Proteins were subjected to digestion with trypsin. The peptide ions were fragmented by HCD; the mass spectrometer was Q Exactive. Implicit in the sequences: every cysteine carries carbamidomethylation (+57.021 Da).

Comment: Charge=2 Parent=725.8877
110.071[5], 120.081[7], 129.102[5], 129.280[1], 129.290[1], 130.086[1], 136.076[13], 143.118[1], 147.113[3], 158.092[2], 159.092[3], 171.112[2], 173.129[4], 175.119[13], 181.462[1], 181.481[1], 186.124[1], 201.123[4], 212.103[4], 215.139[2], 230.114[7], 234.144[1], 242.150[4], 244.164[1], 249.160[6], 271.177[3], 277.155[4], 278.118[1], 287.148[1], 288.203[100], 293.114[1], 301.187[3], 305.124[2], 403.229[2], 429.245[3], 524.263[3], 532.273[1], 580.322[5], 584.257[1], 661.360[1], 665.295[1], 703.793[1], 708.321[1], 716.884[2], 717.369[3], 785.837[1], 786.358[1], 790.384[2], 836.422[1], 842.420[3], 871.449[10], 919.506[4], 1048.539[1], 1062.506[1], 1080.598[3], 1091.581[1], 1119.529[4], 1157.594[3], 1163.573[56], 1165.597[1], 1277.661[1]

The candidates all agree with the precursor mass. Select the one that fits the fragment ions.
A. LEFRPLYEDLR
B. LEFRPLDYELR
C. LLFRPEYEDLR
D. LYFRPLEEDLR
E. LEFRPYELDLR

D; LYFRPLEEDLR.

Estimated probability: 0.99
Fragment ions: 120.081: immonium F, 136.076: immonium Y, 158.092: y1-NH3, 175.119: y1, 249.160: a2, 271.177: y2-NH3, 277.155: b2, 288.203: y2, 403.229: y3, 532.273: y4, 580.322: b4, 584.257: int. PLEED, 716.884: parent-H2O^2, 717.369: parent-NH3^2, 871.449: y7, 919.506: b7, 1048.539: b8, 1157.594: y9-NH3, 1163.573: b9